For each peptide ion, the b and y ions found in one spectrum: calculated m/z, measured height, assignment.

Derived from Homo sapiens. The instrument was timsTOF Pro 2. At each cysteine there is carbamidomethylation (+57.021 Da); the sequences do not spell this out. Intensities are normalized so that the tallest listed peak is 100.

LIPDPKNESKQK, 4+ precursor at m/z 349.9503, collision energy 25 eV
479.769/100 <y8^2+> | 490.298/88 <y4>
431.243/71 <y7^2+> | 403.266/67 <y3>
958.532/59 <y8> | 861.479/56 <y7>
733.384/48 <y6>

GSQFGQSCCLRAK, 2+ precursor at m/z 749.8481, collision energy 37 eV
420.188/100 <b4> | 605.268/66 <b6>
1079.508/64 <y9> | 487.335/49 <y4>
692.300/49 <b7> | 1022.487/48 <y8>
1226.577/46 <y10> | 807.396/44 <y6>
894.428/32 <y7>

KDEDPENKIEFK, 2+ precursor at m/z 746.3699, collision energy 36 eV
488.199/100 <b4> | 1004.541/93 <y8>
423.224/79 <y3> | 714.294/73 <b6>
1248.611/69 <y10> | 956.432/68 <b8>
294.181/67 <y2> | 778.446/66 <y6>
664.403/55 <y5> | 1119.568/55 <y9>
1198.559/45 <b10> | 536.308/38 <y4>
1363.638/14 <y11>

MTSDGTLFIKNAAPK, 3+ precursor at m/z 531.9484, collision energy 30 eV
386.240/100 <y4> | 628.378/52 <y6>
741.462/40 <y7> | 500.283/35 <y5>
853.376/15 <b8> | 731.899/3 <y14^2+>
966.460/3 <b9>

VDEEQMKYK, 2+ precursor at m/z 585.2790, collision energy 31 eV
955.455/100 <y7> | 1070.482/78 <y8>
601.246/76 <b5> | 826.413/71 <y6>
860.382/55 <b7> | 569.312/54 <y4>
310.176/52 <y2> | 438.271/50 <y3>
697.370/45 <y5> | 215.103/42 <b2>
473.188/35 <b4> | 1023.445/29 <b8>
732.287/22 <b6>

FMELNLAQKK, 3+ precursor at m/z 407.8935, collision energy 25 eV
537.802/100 <y9^2+> | 701.430/91 <y6>
472.282/79 <y8^2+> | 814.515/77 <y7>
403.266/75 <y3> | 275.208/74 <y2>
635.286/70 <b5> | 279.116/57 <b2>
943.557/51 <y8> | 587.388/44 <y5>
474.303/37 <y4> | 408.159/32 <b3>

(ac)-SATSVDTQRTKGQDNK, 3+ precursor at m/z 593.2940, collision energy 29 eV
395.706/100 <y7^2+> | 816.385/87 <b15^2+>
824.916/79 <y15^2+> | 695.358/74 <y12^2+>
738.874/73 <y13^2+> | 689.358/70 <y6>
759.363/68 <b14^2+> | 789.398/68 <y14^2+>
790.405/67 <y7> | 488.235/65 <b5>
645.823/65 <y11^2+> | 1217.612/54 <b11>
561.263/48 <y5> | 1175.613/33 <y10>